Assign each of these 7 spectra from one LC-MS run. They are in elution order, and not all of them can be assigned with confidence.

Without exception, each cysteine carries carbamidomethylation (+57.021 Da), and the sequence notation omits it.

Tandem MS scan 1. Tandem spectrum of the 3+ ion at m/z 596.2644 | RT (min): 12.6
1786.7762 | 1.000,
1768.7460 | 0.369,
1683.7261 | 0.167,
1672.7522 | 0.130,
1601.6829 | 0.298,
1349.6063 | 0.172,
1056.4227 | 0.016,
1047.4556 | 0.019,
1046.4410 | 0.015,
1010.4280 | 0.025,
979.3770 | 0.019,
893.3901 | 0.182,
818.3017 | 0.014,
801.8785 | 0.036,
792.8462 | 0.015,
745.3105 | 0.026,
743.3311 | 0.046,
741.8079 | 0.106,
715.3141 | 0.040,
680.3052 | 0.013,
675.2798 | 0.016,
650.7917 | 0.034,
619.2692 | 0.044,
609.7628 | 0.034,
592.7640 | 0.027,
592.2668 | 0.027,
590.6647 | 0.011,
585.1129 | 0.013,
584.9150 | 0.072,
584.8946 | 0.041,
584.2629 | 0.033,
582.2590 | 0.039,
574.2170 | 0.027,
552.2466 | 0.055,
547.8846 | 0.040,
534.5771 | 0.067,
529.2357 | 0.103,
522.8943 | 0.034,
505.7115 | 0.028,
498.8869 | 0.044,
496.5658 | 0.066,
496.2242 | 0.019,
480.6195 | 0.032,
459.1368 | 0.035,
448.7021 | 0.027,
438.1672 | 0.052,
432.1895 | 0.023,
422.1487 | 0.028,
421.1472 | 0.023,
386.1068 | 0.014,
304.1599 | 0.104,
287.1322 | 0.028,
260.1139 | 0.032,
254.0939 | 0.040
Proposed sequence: NAN[Deamidated]HIEVDCSARDER [uncertain, 40%]; N[Deamidated]ANHIEVDCSARDER [outside chance, 25%]
Annotated peaks (top candidate): y2 = 304.1599; y7 = 893.3901; y11 = 1349.6063; y12^3+ = 496.2242; y13 = 1601.6829; y14 = 1672.7522; b4 = 438.1672; b6 = 680.3052; y2-17 = 287.1322; y10-18^2+ = 609.7628; y13-17^2+ = 792.8462; b4-17 = 421.1472; p = 1786.7762

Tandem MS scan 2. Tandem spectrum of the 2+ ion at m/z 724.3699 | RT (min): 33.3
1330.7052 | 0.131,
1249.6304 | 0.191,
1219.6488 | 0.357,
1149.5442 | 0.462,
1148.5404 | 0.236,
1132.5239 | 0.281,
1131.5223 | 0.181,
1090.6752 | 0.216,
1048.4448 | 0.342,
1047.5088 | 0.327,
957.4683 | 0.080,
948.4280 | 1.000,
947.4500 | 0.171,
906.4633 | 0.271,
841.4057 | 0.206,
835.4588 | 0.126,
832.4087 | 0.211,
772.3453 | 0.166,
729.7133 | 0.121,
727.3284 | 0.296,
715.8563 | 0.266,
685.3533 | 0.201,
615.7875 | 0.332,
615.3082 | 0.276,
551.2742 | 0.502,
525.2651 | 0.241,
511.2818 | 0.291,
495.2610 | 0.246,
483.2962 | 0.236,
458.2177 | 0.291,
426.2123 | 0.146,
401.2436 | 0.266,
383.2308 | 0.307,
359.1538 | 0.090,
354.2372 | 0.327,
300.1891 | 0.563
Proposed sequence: TVVTVN[Deamidated]QNDDLTK [outside chance, 20%]; TVVTVNQN[Deamidated]DDLTK [outside chance, 20%]; TVVTVNQ[Deamidated]NDDLTK [outside chance, 15%]
Annotated peaks (top candidate): y8 = 948.4280; y9 = 1047.5088; y10 = 1148.5404; b3 = 300.1891; b4 = 401.2436; y10-17 = 1131.5223; y11-18^2+ = 615.3082; y11-17^2+ = 615.7875; b4-18 = 383.2308; p-17^2+ = 715.8563

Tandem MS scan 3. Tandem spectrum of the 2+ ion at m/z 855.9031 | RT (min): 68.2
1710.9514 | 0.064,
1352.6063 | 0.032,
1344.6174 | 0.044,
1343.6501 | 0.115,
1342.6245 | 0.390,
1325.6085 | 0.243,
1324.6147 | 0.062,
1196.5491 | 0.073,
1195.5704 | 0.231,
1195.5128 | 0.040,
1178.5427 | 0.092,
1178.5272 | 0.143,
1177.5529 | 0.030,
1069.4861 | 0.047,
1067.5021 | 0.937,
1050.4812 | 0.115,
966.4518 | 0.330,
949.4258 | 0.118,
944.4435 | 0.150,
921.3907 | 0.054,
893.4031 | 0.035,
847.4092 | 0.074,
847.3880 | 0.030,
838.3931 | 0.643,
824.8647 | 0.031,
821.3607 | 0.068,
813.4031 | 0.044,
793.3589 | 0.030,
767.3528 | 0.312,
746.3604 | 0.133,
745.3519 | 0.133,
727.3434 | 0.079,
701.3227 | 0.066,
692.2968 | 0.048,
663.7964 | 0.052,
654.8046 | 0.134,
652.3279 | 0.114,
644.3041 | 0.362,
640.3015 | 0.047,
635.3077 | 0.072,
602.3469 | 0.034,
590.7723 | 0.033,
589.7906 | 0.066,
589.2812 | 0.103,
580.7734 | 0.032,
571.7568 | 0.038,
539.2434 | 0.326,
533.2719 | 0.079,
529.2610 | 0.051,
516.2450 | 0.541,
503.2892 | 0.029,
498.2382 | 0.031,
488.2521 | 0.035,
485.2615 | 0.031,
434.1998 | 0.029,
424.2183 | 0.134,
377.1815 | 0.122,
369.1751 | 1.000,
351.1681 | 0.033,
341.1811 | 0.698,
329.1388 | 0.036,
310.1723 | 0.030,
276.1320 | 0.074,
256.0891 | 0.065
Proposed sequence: TN[Ammonia-loss]GIFQTQADIDNYK [favoured, 70%]
Annotated peaks: y2 = 310.1723; y3 = 424.2183; y4 = 539.2434; y5 = 652.3279; y6 = 767.3528; y7 = 838.3931; y8 = 966.4518; y9 = 1067.5021; y10 = 1195.5704; y11 = 1342.6245; b3 = 256.0891; b4 = 369.1751; b5 = 516.2450; b6 = 644.3041; b7 = 745.3519; b9 = 944.4435; y5-17 = 635.3077; y7-17 = 821.3607; y8-17 = 949.4258; y9-17 = 1050.4812; y10-18 = 1177.5529; y10-17 = 1178.5272; y10-18^2+ = 589.2812; y11-18 = 1324.6147; y11-17 = 1325.6085; b4-18 = 351.1681; b5-18 = 498.2382; b7-18 = 727.3434; a4 = 341.1811; a5 = 488.2521; p-17^2+ = 847.3880; int. FQ = 276.1320; int. FQT = 377.1815

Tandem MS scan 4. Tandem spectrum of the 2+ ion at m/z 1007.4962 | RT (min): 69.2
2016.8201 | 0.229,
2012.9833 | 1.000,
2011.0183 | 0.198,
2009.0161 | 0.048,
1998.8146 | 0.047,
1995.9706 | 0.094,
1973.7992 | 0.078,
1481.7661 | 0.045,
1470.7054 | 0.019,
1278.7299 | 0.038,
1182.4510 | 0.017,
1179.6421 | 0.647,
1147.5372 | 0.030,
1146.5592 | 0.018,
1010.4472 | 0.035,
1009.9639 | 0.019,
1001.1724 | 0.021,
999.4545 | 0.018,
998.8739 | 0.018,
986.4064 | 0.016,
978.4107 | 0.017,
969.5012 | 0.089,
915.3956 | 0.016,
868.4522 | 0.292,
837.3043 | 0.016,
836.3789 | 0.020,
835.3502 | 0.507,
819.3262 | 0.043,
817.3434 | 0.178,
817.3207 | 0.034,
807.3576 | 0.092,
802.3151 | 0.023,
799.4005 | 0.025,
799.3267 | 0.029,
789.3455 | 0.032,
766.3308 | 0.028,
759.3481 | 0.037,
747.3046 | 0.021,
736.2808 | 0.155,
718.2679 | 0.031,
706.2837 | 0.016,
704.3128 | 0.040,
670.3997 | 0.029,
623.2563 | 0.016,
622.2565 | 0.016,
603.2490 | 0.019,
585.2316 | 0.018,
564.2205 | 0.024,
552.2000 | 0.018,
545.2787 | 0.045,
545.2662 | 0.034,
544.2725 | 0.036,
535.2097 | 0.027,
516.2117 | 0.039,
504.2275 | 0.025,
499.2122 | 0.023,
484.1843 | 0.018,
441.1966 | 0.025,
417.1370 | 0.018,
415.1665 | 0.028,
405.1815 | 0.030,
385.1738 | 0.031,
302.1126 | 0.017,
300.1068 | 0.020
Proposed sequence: MAQ[Deamidated]TTSDVPITPAGVYSFK [favoured, 80%]
Annotated peaks: y4 = 544.2725; y8 = 868.4522; y9 = 969.5012; y11 = 1179.6421; y12 = 1278.7299; b7 = 736.2808; b8 = 835.3502; b15 = 1470.7054; b4-18 = 415.1665; b5-18 = 516.2117; b6-18 = 603.2490; b7-18 = 718.2679; b8-18 = 817.3434; a8 = 807.3576

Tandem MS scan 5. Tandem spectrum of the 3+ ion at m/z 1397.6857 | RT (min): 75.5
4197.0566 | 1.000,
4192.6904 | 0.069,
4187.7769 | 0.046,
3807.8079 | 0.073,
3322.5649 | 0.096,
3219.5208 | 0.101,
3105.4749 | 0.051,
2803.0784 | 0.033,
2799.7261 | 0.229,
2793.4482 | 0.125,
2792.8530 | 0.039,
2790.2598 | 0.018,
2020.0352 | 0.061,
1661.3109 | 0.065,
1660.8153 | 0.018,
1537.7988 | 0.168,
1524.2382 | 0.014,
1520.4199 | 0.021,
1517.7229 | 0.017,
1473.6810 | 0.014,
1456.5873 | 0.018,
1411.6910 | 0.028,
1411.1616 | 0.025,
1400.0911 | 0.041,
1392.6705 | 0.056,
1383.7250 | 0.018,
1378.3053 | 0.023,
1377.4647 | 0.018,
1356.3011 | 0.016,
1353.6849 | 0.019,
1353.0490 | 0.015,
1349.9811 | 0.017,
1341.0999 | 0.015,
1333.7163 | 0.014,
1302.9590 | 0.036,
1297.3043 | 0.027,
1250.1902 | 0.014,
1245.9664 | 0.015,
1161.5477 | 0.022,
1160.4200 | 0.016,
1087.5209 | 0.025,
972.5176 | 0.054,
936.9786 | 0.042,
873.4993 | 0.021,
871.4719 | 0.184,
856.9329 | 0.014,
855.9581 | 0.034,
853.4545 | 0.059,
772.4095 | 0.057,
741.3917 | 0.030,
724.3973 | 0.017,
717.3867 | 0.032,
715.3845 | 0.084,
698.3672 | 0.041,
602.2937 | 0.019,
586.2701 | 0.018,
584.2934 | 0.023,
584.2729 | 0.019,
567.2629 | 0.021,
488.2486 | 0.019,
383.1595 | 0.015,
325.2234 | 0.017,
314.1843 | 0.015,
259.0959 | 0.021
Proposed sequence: NGLVSMLGVTN[Deamidated]GNLNQSNEEVFYTAGPNTNTTHSPSILAK [outside chance, 25%]; NGLVSMLGVTNGNLNQSN[Deamidated]EEVFYTAGPNTNTTHSPSILAK [outside chance, 20%]; NGLVSMLGVTNGNLN[Deamidated]QSNEEVFYTAGPNTNTTHSPSILAK [outside chance, 20%]; NGLVSMLGVTNGNLNQ[Deamidated]SNEEVFYTAGPNTNTTHSPSILAK [outside chance, 15%]
Annotated peaks (top candidate): y13 = 1383.7250; y15 = 1537.7988; y18^2+ = 936.9786; y19 = 2020.0352; y28^2+ = 1524.2382; y30 = 3219.5208; y36 = 3807.8079; y37^3+ = 1302.9590; b6 = 602.2937; b7 = 715.3845; b8 = 772.4095; b9 = 871.4719; b10 = 972.5176; b6-18 = 584.2934; b9-18 = 853.4545; b14-18 = 1353.6849; b32-17 = 3322.5649

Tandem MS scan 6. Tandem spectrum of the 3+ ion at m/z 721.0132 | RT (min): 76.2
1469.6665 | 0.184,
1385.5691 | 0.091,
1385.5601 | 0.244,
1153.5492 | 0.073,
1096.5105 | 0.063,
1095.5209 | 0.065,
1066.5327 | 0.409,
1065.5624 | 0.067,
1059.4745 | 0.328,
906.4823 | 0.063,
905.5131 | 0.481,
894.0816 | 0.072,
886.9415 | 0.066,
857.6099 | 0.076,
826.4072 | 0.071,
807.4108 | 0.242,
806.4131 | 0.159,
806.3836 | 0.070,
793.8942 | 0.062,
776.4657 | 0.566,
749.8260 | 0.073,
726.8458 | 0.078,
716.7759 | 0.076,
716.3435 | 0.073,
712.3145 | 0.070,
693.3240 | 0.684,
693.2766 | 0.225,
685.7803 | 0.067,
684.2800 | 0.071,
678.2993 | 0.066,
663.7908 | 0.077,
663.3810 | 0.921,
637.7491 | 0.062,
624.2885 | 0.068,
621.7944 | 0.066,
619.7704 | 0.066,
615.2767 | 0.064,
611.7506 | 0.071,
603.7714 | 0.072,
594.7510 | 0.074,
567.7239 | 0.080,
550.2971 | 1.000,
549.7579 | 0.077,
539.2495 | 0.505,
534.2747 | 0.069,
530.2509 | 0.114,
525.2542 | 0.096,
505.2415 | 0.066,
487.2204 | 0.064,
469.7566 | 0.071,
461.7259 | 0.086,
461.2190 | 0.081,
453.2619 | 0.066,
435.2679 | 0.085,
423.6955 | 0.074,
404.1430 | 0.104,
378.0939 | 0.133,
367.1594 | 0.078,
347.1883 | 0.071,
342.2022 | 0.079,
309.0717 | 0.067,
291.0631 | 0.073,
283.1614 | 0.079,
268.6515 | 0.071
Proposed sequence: not identified

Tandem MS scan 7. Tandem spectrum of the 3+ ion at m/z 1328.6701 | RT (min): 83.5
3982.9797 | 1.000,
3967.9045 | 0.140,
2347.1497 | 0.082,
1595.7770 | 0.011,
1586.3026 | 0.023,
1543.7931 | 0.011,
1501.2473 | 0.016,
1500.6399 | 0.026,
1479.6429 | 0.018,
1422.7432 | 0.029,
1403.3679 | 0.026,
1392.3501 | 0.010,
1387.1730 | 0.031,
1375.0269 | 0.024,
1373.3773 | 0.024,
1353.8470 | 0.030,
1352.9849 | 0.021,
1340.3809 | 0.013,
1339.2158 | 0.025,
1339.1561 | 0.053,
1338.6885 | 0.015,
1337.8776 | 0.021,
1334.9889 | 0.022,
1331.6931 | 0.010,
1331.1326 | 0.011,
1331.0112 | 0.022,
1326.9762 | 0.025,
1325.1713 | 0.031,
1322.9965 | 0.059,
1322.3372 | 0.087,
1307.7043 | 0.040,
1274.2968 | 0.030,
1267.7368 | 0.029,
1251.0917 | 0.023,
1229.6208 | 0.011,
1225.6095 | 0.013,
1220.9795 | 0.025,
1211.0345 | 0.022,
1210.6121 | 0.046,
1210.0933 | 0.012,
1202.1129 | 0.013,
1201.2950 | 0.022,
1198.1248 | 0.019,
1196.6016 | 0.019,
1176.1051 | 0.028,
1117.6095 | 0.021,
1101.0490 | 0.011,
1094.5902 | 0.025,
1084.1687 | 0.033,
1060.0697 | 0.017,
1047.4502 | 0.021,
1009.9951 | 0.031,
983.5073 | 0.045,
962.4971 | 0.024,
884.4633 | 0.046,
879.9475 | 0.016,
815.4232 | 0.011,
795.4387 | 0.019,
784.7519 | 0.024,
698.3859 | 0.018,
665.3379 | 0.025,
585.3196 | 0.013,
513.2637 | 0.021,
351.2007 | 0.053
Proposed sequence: TTVTNFGLAHVANVDPFYNTALAGSNPNLTSPLSFGFK picked at isotope +1 [outside chance, 15%]; TTVTNFGLAHVANVDPFYN[Deamidated]TALAGSNPNLTSPLSFGFK [outside chance, 10%]; TTVTNFGLAHVANVDPFYNTALAGSN[Deamidated]PNLTSPLSFGFK [outside chance, 10%]; TTVTN[Deamidated]FGLAHVANVDPFYNTALAGSNPNLTSPLSFGFK [outside chance, 10%]
Annotated peaks (top candidate): y3 = 351.2007; y6 = 698.3859; y7 = 795.4387; y9 = 983.5073; y12 = 1307.7043; b22 = 2347.1497; b27^2+ = 1387.1730; y20-17^2+ = 1009.9951; b10-17^2+ = 513.2637; b24-17^2+ = 1229.6208; p-18^3+ = 1322.3372; p = 3982.9797

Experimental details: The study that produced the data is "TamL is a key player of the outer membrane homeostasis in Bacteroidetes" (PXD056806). The sample originates from Flavobacterium johnsoniae. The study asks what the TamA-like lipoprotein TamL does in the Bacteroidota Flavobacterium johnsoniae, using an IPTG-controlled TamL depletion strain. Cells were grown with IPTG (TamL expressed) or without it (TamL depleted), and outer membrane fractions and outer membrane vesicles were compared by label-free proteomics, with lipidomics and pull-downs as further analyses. Outer membrane or OMV proteins digested by FASP with trypsin; nanoLC (C18 Aurora 25 cm, 60 min gradient) on timsTOF Pro with DDA-PASEF. Peptides were produced with trypsin as the protease. Instrument of acquisition: timsTOF Pro.